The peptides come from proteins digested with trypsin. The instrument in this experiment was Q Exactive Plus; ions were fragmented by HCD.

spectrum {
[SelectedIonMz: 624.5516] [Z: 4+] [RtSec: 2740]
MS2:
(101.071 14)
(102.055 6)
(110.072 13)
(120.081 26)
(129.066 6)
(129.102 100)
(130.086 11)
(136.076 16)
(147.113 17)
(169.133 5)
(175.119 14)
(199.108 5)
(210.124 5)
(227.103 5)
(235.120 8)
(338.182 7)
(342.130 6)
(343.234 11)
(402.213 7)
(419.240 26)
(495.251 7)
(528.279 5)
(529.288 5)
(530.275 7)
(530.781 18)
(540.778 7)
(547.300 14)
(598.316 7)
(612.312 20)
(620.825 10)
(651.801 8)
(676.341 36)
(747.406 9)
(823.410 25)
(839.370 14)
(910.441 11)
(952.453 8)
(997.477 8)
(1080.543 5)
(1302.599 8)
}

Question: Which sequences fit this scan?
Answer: KAEAQPVHQAYQM(ox)SSFEQPFR
Estimated confidence: very high
Alternative assignments: nothing close

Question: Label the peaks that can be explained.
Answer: 101.071 (immonium Q), 102.055 (immonium E), 110.072 (immonium H), 120.081 (immonium F), 136.076 (immonium Y), 175.119 (y1), 210.124 (y3^2), 402.213 (y3-17), 419.240 (y3), 528.279 (b5), 529.288 (y4-18), 530.275 (y4-17), 530.781 (b10^2), 547.300 (y4), 612.312 (b11^2), 676.341 (y5), 823.410 (y6), 910.441 (y7), 997.477 (y8)

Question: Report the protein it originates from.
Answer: Zinc finger protein 148 (ZNF148, Q9UQR1), residues 714 to 734.

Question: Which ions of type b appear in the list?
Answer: b5, b10 and b11.

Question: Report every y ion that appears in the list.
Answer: y1, y3, y4, y5, y6, y7 and y8.

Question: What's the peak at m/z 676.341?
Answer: At m/z 676.341 the ion is y5, which denotes the last 5 residues (EQPFR), charge 1+.